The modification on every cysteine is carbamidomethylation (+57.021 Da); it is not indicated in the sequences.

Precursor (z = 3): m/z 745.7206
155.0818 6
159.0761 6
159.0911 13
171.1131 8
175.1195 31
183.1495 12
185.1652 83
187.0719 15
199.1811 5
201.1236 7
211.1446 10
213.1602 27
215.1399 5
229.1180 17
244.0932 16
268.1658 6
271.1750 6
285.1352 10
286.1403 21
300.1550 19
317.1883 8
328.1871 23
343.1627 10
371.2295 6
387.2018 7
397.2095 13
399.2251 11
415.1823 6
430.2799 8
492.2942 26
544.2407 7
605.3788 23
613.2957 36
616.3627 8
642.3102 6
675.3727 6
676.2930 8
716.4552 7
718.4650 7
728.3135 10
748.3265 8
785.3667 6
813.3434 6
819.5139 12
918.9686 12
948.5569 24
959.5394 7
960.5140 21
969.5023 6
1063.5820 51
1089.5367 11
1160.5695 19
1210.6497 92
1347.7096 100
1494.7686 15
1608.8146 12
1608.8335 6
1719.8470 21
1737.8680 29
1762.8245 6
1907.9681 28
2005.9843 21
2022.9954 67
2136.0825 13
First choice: VLDAVENFHFDETILGFLR - 0.99
Calculated mass: 2234.1372 Da | Share of listed intensity explained: 76% | Bond coverage: 16 of 18 | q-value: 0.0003 | Measured neutral mass: 2234.140 Da
Peak annotations:
y1+ 175.1195
y4+ 492.2942
y5+ 605.3788
y6+ 718.4650
y7+ 819.5139
y8+ 948.5569
y9+ 1063.5820
y10+ 1210.6497
y11+ 1347.7096
y12+ 1494.7686
y13+ 1608.8146
y14+ 1737.8680
y15++ 918.9686
y16+ 1907.9681
y17+ 2022.9954
y18+ 2136.0825
b2+ 213.1602
b3+ 328.1871
b4+ 399.2251
y2-NH3+ 271.1750
y14-H2O+ 1719.8470
y17-NH3+ 2005.9843
a2+ 185.1652
a4+ 371.2295
int. DA-CO 159.0761
int. AV 171.1131
int. DA 187.0719
int. LD-CO 201.1236
int. TI 215.1399
int. LD 229.1180
int. EN 244.0932
int. FH 285.1352
int. DAV 286.1403
int. LDA 300.1550
int. VEN 343.1627
int. DAVE 415.1823

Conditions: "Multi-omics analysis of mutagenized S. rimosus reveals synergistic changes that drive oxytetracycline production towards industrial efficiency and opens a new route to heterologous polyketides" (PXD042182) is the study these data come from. The sample originates from Streptomyces rimosus subsp. rimosus. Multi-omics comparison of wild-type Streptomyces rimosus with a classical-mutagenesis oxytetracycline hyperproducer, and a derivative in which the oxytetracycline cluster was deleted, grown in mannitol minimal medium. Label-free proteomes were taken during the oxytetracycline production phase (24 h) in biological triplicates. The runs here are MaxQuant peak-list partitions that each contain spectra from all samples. Experimental condition: material: cells. Proteolysis: trypsin. Instrument of acquisition: Q Exactive HF. Where isotope peaks gave a fragment's charge, it was converted to its singly charged m/z.